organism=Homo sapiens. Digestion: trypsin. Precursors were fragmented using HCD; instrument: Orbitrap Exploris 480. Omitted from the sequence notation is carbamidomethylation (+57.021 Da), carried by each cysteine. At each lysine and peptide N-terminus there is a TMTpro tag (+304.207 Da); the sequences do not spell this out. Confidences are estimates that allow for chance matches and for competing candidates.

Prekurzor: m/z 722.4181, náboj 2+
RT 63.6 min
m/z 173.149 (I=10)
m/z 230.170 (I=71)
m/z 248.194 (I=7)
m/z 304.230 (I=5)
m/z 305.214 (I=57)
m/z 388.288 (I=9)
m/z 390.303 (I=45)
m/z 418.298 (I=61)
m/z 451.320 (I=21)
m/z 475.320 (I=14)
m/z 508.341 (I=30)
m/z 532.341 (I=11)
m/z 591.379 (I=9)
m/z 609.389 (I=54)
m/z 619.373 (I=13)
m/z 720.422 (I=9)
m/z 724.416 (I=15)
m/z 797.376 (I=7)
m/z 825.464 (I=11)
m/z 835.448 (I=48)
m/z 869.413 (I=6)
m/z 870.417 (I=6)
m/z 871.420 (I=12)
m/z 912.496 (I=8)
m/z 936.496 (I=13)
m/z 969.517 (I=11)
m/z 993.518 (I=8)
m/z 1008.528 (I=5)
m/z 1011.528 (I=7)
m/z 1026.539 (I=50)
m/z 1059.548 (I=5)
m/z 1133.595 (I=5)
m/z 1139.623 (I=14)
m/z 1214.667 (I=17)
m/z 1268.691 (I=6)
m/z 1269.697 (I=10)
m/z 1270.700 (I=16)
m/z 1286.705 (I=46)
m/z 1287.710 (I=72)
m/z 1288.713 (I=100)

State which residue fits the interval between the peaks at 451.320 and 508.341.
A residue mass of 57.021, that of glycine (G), matches the observed gap of 57.021.

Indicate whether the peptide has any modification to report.
No, there is none to report.

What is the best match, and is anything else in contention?
IGGSTDTGK 99%

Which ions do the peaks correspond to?
| m/z | ion |
|---|---|
| 305.214 | cleaved tag |
| 390.303 | a1 |
| 418.298 | b1 |
| 451.320 | y1 |
| 475.320 | b2 |
| 508.341 | y2 |
| 532.341 | b3 |
| 591.379 | y3-H2O |
| 609.389 | y3 |
| 619.373 | b4 |
| 720.422 | b5 |
| 724.416 | y4 |
| 825.464 | y5 |
| 835.448 | b6 |
| 912.496 | y6 |
| 936.496 | b7 |
| 969.517 | y7 |
| 993.518 | b8 |
| 1008.528 | y8-H2O |
| 1026.539 | y8 |

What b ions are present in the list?
b1, b2, b3, b4, b5, b6, b7 and b8.

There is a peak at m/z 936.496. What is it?
You are looking at b7 at m/z 936.496, which corresponds to the first 7 residues (IGGSTDT), charge 1+.

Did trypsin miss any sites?
None.